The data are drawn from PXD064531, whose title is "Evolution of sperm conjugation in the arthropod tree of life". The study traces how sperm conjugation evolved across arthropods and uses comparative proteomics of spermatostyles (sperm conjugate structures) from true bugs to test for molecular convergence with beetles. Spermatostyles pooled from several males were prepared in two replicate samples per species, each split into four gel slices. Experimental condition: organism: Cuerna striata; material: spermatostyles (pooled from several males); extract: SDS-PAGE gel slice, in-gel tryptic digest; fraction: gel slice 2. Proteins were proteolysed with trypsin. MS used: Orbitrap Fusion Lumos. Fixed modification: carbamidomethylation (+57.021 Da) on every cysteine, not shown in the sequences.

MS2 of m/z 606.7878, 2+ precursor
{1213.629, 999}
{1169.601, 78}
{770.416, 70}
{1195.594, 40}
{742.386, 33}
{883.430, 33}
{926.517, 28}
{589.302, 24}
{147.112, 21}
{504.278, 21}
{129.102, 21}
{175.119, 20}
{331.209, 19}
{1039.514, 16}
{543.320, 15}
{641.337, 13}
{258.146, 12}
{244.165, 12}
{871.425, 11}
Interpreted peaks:
y1: 147.112
y4: 504.278
y5: 641.337
y6: 742.386
y7: 871.425
y1-H2O: 129.102
y2-NH3: 258.146
Putative peptide: (pyro)-QMVETHTQQK
Confidence: 90%
Formula: C50H81N15O18S | Monoisotopic mass: 1211.5605 Da | Explained intensity: 9% | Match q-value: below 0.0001 | From protein: LTD domain-containing protein (g.39351, A0A1B6EN38) | Location: 225-234